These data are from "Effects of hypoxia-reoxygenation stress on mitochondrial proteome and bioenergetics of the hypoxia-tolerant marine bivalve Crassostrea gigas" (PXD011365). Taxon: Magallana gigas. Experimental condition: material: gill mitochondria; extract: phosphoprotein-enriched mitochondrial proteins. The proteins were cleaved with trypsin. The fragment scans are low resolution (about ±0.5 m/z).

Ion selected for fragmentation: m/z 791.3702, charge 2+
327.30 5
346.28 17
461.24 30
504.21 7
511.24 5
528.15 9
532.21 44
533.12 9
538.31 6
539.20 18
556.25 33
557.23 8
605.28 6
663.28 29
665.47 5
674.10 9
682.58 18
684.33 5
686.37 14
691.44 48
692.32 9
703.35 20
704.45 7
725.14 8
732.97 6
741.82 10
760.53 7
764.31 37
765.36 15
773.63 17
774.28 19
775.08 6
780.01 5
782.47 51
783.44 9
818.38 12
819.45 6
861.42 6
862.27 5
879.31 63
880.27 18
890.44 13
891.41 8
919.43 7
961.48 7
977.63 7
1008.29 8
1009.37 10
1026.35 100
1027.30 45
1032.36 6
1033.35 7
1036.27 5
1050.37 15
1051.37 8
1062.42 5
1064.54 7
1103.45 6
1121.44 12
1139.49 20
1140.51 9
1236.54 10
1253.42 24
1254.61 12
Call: VTQNLFDTMADNGR
Assignment confidence: 0.99
Mass error: +0.3 ppm
Explained intensity: 78%
Stretches of unproven order: N12-R14
Fragment ions: y3 = 346.28, y4 = 461.24, y5 = 532.21, y5 13C = 533.12, b5-H2O = 538.31, b5-NH3 = 539.20, b5 = 556.25, b5 13C = 557.23, y6 = 663.28, b6-NH3 = 686.37, y12(2+) = 691.44, b6 = 703.35, b6 13C = 704.45, y13(2+) = 741.82, y7 = 764.31, y7 13C = 765.36, prec-H2O(2+) = 782.47, b7 = 818.38, b7 13C = 819.45, y8-H2O = 861.42, y8 = 879.31, y8 13C = 880.27, b8 = 919.43, y9-NH3 = 1009.37, y9 = 1026.35, y9 13C = 1027.30, b9-H2O = 1032.36, b9-NH3 = 1033.35, b9 = 1050.37, b9 13C = 1051.37, b10-H2O = 1103.45, b10 or y10-H2O = 1121.44, y10 = 1139.49, y10 13C = 1140.51, b11 = 1236.54, y11 = 1253.42, y11 13C = 1254.61